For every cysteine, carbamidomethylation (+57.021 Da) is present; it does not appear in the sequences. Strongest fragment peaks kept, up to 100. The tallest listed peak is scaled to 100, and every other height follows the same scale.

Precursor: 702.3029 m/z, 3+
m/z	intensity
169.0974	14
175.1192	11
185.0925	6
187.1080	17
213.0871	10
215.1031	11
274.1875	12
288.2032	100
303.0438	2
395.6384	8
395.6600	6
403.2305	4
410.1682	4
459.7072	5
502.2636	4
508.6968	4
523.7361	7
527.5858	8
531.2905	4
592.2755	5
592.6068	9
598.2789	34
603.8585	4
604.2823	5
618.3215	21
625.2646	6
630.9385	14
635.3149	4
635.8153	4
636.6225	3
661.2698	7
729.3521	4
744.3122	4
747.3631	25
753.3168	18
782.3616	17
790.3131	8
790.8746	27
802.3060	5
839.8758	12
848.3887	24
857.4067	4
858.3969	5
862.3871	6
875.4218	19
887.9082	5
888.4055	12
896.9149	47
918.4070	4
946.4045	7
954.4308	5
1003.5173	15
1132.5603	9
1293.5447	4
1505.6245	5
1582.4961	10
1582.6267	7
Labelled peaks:
m/z 175.1192: y1 +R
m/z 288.2032: y2 +L
m/z 403.2305: y3 +D
m/z 531.2905: y4 +Q
m/z 618.3215: y5 +S
m/z 747.3631: y6 +E
m/z 875.4218: y7 +Q
m/z 1003.5173: y8 +K
m/z 502.2636: y8^2
m/z 1132.5603: y9 +E
m/z 635.3149: y10^2 +H
m/z 630.9385: y15^3
m/z 215.1031: b2 +VD
m/z 729.3521: y6-H2O
m/z 857.4067: y7-H2O
m/z 858.3969: y7-NH3
m/z 790.8746: y13-H3PO4^2
m/z 848.3887: y14-H3PO4^2
m/z 896.9149: y15-H3PO4^2
m/z 954.4308: y16-H3PO4^2
m/z 187.1080: a2
m/z 185.0925: int. DP-CO
m/z 213.0871: int. DP
m/z 635.8153: y10^2 isotope
Peptide call: VDPDS[+79.9663]QNHEKQESQDLR - 0.99
PTMs: phosphorylation on S5; Chemical formula: C81H130N27O37P; Theoretical neutral mass: 2103.8859 Da; Mass error: +0.5 ppm; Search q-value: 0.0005; From protein: Isoform 4 of Nucleolar and spindle-associated protein 1 (NUSAP1, Q9BXS6-4); Species: Homo sapiens

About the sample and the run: The sample comes from Homo sapiens. Peptides were produced with trypsin as the protease. Precursors were fragmented using HCD; instrument: Q Exactive HF.